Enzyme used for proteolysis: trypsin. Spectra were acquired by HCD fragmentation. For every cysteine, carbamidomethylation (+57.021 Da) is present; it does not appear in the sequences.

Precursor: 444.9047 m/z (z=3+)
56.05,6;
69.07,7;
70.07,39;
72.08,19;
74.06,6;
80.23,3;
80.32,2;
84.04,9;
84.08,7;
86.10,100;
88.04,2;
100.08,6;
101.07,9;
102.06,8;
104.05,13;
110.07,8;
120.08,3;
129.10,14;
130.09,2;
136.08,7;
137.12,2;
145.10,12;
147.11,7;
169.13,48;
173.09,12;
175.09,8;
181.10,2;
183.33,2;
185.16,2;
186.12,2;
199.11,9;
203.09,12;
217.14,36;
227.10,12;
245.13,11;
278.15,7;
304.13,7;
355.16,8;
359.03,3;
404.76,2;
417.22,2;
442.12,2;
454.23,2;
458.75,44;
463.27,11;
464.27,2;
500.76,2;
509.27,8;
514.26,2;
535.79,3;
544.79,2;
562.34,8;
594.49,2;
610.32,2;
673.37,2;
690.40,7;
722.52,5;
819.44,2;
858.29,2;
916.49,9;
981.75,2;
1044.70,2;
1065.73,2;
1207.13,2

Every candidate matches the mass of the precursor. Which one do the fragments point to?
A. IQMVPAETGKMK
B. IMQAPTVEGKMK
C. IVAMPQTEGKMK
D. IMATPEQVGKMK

Choice D (IMATPEQVGKMK). b and y ions matched: 5 for A, 7 for B, 5 for C and 15 for D.

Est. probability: 0.99
Marked peaks:
- 70.07: Imm-P
- 72.08: Imm-V
- 74.06: y1++
- 84.04: Imm-E-H2O
- 84.08: Imm-K-NH3
- 86.10: Imm-L/I
- 101.07: Imm-Q
- 102.06: Imm-E
- 104.05: Imm-M
- 129.10: y1-H2O+
- 130.09: y1-NH3+
- 145.10: int(AT-CO)
- 147.11: y1+
- 173.09: int(AT)
- 175.09: int(MA-CO)
- 181.10: int(TP-H2O)
- 186.12: int(GK)
- 199.11: int(TP)
- 203.09: int(MA)
- 217.14: a2+
- 227.10: int(PE)
- 245.13: b2+
- 278.15: y2+
- 304.13: int(MAT)
- 355.16: int(PEQ)
- 417.22: b4+
- 454.23: int(PEQV)
- 458.75: y8++
- 463.27: y4+
- 500.76: y9-NH3++
- 509.27: y9++
- 514.26: b5+
- 535.79: y10-H2O++
- 544.79: y10++
- 562.34: y5+
- 610.32: y11++
- 673.37: y6-NH3+
- 690.40: y6+
- 819.44: y7+
- 916.49: y8+